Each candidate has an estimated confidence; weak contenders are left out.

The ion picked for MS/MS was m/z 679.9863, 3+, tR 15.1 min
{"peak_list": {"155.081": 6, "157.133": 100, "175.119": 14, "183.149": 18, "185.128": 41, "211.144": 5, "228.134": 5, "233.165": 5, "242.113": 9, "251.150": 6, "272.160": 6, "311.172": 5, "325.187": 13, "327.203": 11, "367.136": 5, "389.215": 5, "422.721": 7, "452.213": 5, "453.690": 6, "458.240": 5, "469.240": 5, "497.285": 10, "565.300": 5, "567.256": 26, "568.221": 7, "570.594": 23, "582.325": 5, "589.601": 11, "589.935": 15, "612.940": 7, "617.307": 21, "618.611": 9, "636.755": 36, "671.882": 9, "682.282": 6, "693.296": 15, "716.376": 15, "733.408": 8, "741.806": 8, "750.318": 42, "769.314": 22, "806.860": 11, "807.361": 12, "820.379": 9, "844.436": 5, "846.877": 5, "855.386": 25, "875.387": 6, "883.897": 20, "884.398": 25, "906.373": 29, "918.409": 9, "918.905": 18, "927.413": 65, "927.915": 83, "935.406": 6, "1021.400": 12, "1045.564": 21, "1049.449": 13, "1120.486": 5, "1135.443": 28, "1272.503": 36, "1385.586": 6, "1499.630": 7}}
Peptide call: ALSGPINIHNDHSDTM(diox)GAR, 0.85
Modifications: dioxidation on M16
Molecular formula: C82H132N28O31S
Calculated monoisotopic mass: 2036.9334 Da
Mass error: +1.8 ppm
Organism: Acetivibrio thermocellus
Precursor neutral mass: 2036.937 Da
Stretches of unproven order: A1-L2, T15-A18
Peak assignments:
155.081	int. GP
157.133	a2
175.119	y1
183.149	int. PI-CO
185.128	b2
211.144	int. PI
228.134	int. IN
242.113	int. SGP
251.150	int. IH
272.160	b3
311.172	b4-H2O
325.187	int. PIN
367.136	int. HND
453.690	y8 2+
567.256	y5
568.221	y10 2+
589.601	y16 3+
589.935	y16 3+ iso1
618.611	y17 3+
636.755	y11 2+
682.282	y6
693.296	y12 2+
741.806	y13-NH3 2+
750.318	y13 2+
769.314	y7
806.860	y14 2+
807.361	y14 2+ iso1
846.877	y15-NH3 2+
855.386	y15 2+
875.387	y16-NH3 2+
883.897	y16 2+
884.398	y16 2+ iso1
906.373	y8
918.409	y17-H2O 2+
918.905	y17-NH3 2+
927.413	y17 2+
927.915	y17 2+ iso1
1021.400	y9
1135.443	y10
1272.503	y11
1385.586	y12
1499.630	y13

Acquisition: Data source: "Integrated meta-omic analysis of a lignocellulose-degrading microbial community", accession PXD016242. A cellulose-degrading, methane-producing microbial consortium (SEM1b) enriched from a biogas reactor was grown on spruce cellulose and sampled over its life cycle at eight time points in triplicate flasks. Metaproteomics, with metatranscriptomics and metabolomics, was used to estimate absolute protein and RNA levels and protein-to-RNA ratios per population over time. Conditions of this sample: organism: SEM1b microbial consortium (Ruminiclostridium thermocellum, Coprothermobacter proteolyticus, Methanothermobacter thermautotrophicus and others); material: cells from culture; medium: spruce cellulose medium; time: 38 h. Digestion of the proteins employed trypsin. Mass spectrometer Q Exactive, fragmentation HCD.